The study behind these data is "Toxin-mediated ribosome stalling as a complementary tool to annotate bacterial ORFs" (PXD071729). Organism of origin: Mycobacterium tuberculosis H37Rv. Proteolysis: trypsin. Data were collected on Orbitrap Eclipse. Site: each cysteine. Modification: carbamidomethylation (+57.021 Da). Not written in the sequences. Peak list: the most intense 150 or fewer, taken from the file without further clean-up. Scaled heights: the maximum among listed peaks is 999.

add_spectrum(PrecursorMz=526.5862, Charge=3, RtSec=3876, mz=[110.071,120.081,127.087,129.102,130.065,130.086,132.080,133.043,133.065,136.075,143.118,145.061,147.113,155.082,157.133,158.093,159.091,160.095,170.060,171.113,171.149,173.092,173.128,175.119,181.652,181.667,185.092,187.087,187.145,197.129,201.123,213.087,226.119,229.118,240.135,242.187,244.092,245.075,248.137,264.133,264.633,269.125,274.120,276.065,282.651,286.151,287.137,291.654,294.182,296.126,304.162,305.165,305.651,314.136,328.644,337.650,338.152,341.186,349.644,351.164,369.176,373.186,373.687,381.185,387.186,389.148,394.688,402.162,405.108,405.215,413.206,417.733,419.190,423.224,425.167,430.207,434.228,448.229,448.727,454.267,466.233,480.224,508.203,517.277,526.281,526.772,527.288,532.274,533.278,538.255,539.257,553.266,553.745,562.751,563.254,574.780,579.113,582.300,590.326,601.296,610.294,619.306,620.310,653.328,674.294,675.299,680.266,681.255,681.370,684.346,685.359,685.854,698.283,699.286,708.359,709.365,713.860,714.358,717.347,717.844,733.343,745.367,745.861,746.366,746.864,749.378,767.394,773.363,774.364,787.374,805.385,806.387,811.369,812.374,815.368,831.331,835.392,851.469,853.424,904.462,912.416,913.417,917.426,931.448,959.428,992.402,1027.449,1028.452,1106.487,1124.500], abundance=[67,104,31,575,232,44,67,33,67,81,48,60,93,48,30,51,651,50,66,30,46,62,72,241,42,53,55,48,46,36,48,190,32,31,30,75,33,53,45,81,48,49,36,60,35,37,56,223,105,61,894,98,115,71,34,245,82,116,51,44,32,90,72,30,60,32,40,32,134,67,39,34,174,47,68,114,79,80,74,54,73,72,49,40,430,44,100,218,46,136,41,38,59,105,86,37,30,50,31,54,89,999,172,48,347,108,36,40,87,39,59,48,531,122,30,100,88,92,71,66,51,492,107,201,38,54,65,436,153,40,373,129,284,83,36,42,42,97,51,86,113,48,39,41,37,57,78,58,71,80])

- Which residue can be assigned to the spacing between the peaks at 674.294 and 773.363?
  Peak-to-peak difference 99.069; matches valine (V), residue mass 99.068.

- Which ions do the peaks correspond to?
  b2: 145.061
y1-NH3: 158.093
imm. W: 159.091
imm. W isotope: 160.095
internal SL-CO: 173.128
y1: 175.119
internal SL: 201.123
internal LD: 229.118
internal DE: 245.075
b5^2: 264.133
b5^2 isotope: 264.633
internal WS: 274.120
y2-H2O: 286.151
y2-NH3: 287.137
y2: 304.162
y2 isotope: 305.165
b6-H2O^2: 328.644
b6^2: 337.650
b6^2 isotope: 338.152
internal VWS: 373.186
b7^2: 387.186
y3-NH3: 402.162
y3: 419.190
b4: 430.207
b8^2: 480.224
y4: 532.274
y4 isotope: 533.278
y9^2: 574.780
y5-H2O: 601.296
b6-CH4SO: 610.294
y5: 619.306
y5 isotope: 620.310
b6: 674.294
b6 isotope: 675.299
b7-CH4SO: 709.365
y11^2: 717.347
y11^2 isotope: 717.844
a7: 745.367
a7 isotope: 746.366
b7: 773.363
b7 isotope: 774.364
y6-H2O: 787.374
y6: 805.385
y6 isotope: 806.387
y7: 904.462

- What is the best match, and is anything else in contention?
  SGERPM[Oxidation]VWSLDER
Assignment confidence: almost certain

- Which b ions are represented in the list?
  b2, b4, b5, b6, b7 and b8.

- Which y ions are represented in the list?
  y1, y2, y3, y4, y5, y6, y7, y9 and y11.

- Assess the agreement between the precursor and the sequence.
  A theoretical m/z of 526.5841 puts the error at +4.0 ppm.